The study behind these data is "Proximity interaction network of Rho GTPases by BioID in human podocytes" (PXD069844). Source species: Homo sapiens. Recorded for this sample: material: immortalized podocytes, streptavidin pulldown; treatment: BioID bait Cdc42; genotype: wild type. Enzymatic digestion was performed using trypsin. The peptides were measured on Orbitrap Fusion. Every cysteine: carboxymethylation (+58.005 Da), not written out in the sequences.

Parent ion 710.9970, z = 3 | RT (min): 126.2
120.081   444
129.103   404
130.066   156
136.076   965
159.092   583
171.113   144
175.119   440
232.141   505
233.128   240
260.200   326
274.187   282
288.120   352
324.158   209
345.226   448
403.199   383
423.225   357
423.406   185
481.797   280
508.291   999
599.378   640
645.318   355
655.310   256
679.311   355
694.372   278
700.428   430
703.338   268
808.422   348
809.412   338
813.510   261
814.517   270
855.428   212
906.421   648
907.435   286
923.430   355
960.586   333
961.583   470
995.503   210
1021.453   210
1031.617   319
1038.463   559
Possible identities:
1. YPPEVSISGYDDNWYLGR, very likely, 90%
Chemical formula: C98H135N23O31
Error: -0.1 ppm
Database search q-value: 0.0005
From protein: Nectin-2 (NECTIN2, Q92692)
Fragment assignments: 136.076 (imm. Y), 159.092 (imm. W), 171.113 (LG internal), 175.119 (y1), 232.141 (y2), 233.128 (a2), 324.158 (PPE internal), 345.226 (y3), 423.225 (PPEV internal), 508.291 (y4), 655.310 (b6-H2O), 694.372 (y5), 808.422 (y6), 855.428 (b8-H2O), 906.421 (y7-NH3), 923.430 (y7), 1021.453 (y8-NH3), 1038.463 (y8)